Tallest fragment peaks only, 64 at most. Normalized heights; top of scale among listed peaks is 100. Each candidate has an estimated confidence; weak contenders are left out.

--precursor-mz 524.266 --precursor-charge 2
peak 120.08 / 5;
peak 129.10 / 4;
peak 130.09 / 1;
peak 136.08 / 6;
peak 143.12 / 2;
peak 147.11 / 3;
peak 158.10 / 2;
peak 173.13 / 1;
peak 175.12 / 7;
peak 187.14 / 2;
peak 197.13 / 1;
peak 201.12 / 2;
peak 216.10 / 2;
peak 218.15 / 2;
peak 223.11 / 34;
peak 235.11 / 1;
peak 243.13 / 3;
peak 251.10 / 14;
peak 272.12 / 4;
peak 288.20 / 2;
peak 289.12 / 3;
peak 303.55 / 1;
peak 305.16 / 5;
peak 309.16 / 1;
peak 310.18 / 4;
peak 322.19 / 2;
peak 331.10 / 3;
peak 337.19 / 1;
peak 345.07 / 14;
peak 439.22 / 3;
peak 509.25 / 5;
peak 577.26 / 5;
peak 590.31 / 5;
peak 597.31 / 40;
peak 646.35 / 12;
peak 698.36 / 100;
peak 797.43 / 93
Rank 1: SYVTAGFFR
Confidence in the match: 0.99
Mods: none | Calculated monoisotopic mass: 1046.5185 Da | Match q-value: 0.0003 | Protein: Dynamin-related GTPase (CHLRE_02g079550v5, A0A2K3E0G2) | Residues: 208-216 | Observed mass: 1046.517 Da | Order taken from the database: S1-Y2, A5-F7
Assignments: imm(F) = 120.08, imm(Y) = 136.08, VT-CO internal = 173.13, y(1) = 175.12, VT internal = 201.12, a(2) = 223.11, b(2) = 251.10, y(2)-NH3 = 305.16, y(2) = 322.19, y(4)-NH3 = 509.25, y(5) = 597.31, y(6) = 698.36, y(7) = 797.43

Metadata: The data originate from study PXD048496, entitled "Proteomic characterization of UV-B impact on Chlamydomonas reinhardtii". The sample material stems from Chlamydomonas reinhardtii. Sample conditions: material: cells, membrane-enriched pellet; treatment: UV-B; time: 16 h; medium: High Salt Medium. The digestion used trypsin. These spectra were measured on Q Exactive HF.